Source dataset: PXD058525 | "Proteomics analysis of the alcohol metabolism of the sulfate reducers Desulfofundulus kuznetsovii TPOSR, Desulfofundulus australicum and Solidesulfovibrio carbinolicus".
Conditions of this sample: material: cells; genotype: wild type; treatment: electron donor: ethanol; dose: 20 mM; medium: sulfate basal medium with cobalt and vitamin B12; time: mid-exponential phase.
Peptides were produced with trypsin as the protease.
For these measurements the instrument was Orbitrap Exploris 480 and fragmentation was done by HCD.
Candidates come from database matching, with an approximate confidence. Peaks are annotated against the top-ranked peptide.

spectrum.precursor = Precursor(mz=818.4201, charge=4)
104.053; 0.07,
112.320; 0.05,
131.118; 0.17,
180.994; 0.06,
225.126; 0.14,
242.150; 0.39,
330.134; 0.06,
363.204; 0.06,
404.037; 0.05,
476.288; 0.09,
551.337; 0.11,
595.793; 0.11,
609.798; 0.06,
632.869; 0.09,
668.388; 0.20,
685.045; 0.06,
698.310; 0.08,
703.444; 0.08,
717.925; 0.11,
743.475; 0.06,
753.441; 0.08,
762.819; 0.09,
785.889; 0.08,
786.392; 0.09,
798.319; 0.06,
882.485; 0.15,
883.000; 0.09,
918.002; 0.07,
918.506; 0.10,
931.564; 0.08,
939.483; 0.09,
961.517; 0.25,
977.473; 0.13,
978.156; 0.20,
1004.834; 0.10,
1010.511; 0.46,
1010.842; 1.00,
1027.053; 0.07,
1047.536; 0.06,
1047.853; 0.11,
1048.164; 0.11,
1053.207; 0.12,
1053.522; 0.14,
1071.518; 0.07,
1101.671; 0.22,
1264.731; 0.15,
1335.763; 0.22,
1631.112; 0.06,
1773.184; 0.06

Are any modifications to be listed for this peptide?
Negative.

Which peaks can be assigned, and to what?
m/z 363.204: y3 +TSR
m/z 476.288: y4 +L
m/z 703.444: y6 +KV
m/z 931.564: y8 +ID
m/z 1101.671: y10 +GL
m/z 551.337: y10 2+
m/z 1264.731: y11 +Y
m/z 632.869: y11 2+
m/z 1335.763: y12 +A
m/z 668.388: y12 2+
m/z 717.925: y13 2+ +V
m/z 753.441: y14 2+ +A
m/z 882.485: y16 2+ +EE
m/z 918.002: y17 2+ +A
m/z 961.517: y18 2+ +S
m/z 1027.053: y19 2+ +M
m/z 977.473: y26 3+
m/z 1010.511: y27 3+ +V
m/z 1053.207: y28 3+ +Q
m/z 242.150: b2 +IQ
m/z 1071.518: b9
m/z 609.798: b10 2+ +F
m/z 225.126: b2-NH3
m/z 1053.522: b9-H2O
m/z 330.134: int AEE
m/z 104.053: imm. M
m/z 918.506: y17 2+ isotope
m/z 1010.842: y27 3+ isotope

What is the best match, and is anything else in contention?
1. IQVDTERDNFMSAEEAVAYGLIDKVLTSR	very strong, 99%

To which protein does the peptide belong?
ATP-dependent Clp protease proteolytic subunit (clpP, A0A4P6HPQ5, Solidesulfovibrio carbinolicus), residues 165 to 193.

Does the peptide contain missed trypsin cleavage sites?
Uncut after R7 and K24; total 2.

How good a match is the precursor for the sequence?
The deviation from the calculated m/z of 818.4132 is +8.4 ppm.

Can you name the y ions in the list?
y3, y4, y6, y8, y10, y11, y12, y13, y14, y16, y17, y18, y19, y26, y27 and y28.